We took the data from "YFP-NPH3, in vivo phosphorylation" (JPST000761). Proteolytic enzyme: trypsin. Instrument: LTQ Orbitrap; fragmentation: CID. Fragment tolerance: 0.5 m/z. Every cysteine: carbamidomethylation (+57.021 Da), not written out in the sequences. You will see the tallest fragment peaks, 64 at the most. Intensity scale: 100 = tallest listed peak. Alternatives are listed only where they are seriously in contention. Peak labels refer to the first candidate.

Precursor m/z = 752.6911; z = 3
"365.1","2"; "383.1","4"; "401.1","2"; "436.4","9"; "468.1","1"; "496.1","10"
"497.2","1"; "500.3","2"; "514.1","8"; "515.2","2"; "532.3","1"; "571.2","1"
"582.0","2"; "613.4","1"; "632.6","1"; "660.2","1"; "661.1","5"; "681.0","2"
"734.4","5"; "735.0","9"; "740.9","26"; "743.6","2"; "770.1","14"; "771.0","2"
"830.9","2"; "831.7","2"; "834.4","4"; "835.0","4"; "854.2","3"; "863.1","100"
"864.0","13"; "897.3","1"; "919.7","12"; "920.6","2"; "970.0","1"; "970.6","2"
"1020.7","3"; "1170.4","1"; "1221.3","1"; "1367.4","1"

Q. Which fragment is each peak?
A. 436.4: y7++, 661.1: y11++, 734.4: y12++, 770.1: y13++, 834.4: y14++, 863.1: y15++, 919.7: y16++, 1020.7: y18++, 514.1: y4 or b5-H2O

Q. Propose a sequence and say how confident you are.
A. ESTTLGEAM(+15.99)GTYQPM(+15.99)IPNRK, near certain

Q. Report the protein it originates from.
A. Root phototropism protein 3 (RPT3, Q9FMF5), residues 617 to 636; number of other genes with the same peptide: 3.

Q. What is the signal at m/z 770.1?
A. The peak at m/z 770.1 is the ion y13++, which here means the last 13 residues (AMGTYQPMIPNRK), charge 2+.

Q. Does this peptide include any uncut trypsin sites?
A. 1 altogether: after R19.

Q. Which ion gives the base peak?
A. m/z 863.1 is due to y15++, that is, the last 15 residues (GEAMGTYQPMIPNRK), charge 2+.